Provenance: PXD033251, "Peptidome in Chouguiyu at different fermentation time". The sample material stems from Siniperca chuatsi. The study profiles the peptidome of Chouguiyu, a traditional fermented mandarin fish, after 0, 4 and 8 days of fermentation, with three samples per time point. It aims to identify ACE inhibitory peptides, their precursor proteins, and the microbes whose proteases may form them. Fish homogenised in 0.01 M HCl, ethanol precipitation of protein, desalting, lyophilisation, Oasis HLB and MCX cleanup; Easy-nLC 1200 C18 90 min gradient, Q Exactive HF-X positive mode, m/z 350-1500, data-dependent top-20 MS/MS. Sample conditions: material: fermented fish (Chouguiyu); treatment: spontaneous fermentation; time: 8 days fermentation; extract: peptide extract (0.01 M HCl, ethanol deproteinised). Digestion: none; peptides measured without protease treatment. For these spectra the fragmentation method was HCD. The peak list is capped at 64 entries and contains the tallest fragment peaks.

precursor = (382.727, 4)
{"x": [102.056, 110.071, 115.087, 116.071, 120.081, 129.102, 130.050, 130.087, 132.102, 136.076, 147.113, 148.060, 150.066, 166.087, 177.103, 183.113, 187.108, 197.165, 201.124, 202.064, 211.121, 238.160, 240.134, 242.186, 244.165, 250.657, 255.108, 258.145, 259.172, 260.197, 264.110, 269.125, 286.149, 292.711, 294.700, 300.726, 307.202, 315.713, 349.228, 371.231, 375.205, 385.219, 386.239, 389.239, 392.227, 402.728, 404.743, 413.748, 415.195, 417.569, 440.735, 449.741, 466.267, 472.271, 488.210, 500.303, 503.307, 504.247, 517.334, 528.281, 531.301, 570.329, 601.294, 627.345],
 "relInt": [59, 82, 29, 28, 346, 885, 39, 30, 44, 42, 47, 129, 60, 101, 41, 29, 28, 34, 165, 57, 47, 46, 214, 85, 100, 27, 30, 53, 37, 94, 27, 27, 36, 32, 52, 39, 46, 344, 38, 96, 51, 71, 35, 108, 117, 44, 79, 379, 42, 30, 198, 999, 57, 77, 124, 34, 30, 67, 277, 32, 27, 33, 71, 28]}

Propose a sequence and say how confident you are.
EREIVRDIKEKL [near certain, 99%]

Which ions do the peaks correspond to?
132.102	y1
260.197	y2
389.239	y3
517.334	y4
259.172	y4(2+)
315.713	y5(2+)
286.149	b2
415.195	b3
528.281	b4
627.345	b5
392.227	b6(2+)
449.741	b7(2+)
570.329	b9(2+)
466.267	b11(3+)
242.186	y2-H2O
371.231	y3-H2O
500.303	y4-NH3
250.657	y4-NH3(2+)
307.202	y5-NH3(2+)
269.125	b2-NH3
440.735	b7-H2O(2+)
102.056	a1
240.134	int. KE-H2O
258.145	int. KE
385.219	int. RDI
386.239	int. KEK

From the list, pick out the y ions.
y1, y2, y3, y4 and y5.

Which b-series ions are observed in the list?
b2, b3, b4, b5, b6, b7, b9 and b11.